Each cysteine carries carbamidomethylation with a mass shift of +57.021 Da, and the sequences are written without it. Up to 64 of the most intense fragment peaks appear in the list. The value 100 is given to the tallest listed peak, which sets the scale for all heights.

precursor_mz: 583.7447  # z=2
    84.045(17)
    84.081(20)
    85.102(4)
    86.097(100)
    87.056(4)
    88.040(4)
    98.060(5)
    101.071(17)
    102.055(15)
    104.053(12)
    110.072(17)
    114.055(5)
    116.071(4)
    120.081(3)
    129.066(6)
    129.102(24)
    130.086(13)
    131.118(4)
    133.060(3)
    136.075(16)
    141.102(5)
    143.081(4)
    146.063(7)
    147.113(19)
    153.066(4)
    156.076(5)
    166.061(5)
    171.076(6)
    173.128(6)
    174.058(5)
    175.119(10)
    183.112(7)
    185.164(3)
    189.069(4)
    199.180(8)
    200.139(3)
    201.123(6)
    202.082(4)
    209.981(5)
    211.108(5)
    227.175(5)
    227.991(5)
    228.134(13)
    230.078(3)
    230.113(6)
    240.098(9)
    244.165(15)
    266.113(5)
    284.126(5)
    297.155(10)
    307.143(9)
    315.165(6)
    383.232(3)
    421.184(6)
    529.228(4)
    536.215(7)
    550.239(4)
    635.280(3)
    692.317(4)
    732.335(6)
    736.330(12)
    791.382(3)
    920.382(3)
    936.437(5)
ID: (ac)-MEQQDQSMK - 90%
Mods: acetylation on the N-terminus | Intensity explained: 29% | Bonds covered: 3 of 8 | Organism: Homo sapiens | Residues the ladder does not order: E2-Q3, Q4-M8
Assignments: 129.102 is y1-H2O; 84.081 is immonium K-NH3; 147.113 is y1; 84.045 is immonium E-H2O; 101.071 is immonium Q; 102.055 is immonium E; 130.086 is y1-NH3; 104.053 is immonium M; 736.330 is y6; 146.063 is a1; 174.058 is b1; 88.040 is immonium D
Probable co-eluting peptide: INSITVDNCK (2+, m/z 582.29): 228.134 is b2; 307.143 is y2; 315.165 is b3; 421.184 is y3; 536.215 is y4; 635.280 is y5

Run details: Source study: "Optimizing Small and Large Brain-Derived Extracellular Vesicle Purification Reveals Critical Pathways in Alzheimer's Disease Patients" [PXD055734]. Sample organism: Homo sapiens. Sample details: material: brain-derived extracellular vesicles (prefrontal cortex, post-mortem); clinical group: Alzheimer's disease; extract: enriched-large extracellular vesicles; brain dissociation enzyme: collagenase. Proteolysis: trypsin. The mass spectrometer used was Q Exactive, with HCD as the fragmentation method.